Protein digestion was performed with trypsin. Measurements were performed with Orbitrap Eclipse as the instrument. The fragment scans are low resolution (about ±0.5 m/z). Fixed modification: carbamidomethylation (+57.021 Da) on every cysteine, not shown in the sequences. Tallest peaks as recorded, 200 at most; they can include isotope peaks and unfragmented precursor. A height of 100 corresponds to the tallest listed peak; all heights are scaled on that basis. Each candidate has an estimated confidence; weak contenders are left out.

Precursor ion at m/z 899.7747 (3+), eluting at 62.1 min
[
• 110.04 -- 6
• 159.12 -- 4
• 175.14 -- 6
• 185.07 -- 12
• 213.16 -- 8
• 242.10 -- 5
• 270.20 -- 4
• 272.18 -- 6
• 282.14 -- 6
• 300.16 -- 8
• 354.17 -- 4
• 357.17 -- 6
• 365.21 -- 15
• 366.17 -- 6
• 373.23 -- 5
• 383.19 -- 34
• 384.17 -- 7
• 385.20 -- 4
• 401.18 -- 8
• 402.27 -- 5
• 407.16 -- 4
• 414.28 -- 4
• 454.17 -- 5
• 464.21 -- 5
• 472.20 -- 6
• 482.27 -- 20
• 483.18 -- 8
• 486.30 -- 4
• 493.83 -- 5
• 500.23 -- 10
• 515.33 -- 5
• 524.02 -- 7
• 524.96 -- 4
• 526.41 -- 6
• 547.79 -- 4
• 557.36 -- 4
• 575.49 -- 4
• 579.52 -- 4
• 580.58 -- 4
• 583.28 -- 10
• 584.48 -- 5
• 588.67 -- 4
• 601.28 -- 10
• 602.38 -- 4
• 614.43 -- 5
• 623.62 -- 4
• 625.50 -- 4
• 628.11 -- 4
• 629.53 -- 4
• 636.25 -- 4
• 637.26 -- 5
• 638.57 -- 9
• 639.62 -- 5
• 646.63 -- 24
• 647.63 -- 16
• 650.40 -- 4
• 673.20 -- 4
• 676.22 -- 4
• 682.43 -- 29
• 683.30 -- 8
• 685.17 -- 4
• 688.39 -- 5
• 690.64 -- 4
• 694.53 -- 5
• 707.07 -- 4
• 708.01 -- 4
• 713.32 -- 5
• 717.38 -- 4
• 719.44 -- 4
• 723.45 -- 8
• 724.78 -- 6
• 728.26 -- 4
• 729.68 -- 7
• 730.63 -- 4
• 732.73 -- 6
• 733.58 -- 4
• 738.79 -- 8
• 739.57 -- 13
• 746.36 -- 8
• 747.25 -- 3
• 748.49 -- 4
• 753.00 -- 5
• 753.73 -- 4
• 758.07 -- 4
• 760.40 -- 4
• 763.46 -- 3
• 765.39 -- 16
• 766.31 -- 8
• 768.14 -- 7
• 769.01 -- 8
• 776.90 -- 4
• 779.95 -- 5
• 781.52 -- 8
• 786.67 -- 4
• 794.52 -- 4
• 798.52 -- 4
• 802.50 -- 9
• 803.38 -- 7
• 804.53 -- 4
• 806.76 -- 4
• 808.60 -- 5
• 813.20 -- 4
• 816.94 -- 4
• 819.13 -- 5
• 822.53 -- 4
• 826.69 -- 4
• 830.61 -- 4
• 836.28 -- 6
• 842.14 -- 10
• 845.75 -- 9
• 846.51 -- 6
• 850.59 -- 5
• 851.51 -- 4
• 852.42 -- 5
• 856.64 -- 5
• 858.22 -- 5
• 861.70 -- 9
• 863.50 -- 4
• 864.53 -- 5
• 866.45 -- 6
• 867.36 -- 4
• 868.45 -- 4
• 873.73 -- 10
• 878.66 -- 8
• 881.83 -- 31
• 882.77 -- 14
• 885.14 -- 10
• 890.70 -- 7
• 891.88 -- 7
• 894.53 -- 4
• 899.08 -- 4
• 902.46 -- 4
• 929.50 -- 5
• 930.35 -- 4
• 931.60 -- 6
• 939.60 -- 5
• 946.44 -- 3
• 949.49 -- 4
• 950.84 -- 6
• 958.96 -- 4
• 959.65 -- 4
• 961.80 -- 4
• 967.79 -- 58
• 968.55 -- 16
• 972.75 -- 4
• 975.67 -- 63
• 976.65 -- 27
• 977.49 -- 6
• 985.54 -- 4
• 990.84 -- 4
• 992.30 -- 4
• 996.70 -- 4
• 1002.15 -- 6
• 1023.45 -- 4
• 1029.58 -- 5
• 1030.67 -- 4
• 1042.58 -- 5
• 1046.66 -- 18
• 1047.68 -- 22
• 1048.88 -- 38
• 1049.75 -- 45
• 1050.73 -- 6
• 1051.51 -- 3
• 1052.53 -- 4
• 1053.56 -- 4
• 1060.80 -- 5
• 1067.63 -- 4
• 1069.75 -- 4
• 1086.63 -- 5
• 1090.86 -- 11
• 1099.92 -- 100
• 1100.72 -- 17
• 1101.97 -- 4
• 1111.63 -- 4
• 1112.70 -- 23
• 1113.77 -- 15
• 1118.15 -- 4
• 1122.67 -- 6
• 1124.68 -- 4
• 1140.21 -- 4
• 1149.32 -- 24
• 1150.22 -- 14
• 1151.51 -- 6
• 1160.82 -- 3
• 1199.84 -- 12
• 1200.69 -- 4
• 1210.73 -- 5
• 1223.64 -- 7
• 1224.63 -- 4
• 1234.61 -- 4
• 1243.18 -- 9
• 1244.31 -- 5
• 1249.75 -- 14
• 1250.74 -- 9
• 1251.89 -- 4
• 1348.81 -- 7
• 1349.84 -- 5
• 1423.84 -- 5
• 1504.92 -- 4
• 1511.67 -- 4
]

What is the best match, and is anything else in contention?
#1 DPSTVTYGDASVGVVHHPLPAAGMYR 0.99

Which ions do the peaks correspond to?
y(1) (175.14); a(2) (185.07); b(2) (213.16); b(3) (300.16); b(4) (401.18); b(5)-H2O (482.27); b(5)-H2O isotope (483.18); b(5) (500.23); y(4) (526.41); b(6)-H2O (583.28); b(6)-H2O isotope (584.48); b(6) (601.28); b(6) isotope (602.38); y(7) (765.39); y(7) isotope (766.31); y(15)++ (802.50); b(25)+++ (842.14); y(17)++ (881.83); y(19)++ (967.79); y(9) (975.67); y(9) isotope (976.65); y(20)++ (1048.88); y(21)-H2O++ (1090.86); y(21)++ (1099.92); y(10) (1112.70); y(10) isotope (1113.77); y(22)++ (1149.32); y(23)++ (1199.84); y(24)++ (1243.18); y(11) (1249.75); y(12) (1348.81); y(14) (1504.92)

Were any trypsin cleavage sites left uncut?
No site was missed.

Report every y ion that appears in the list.
y1, y4, y7, y9, y10, y11, y12, y14, y15, y17, y19, y20, y21, y22, y23 and y24.

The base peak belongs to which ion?
m/z 1099.92 = y(21)++; the last 21 residues (TYGDASVGVVHHPLPAAGMYR), charge 2+.

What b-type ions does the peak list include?
b2, b3, b4, b5, b6 and b25.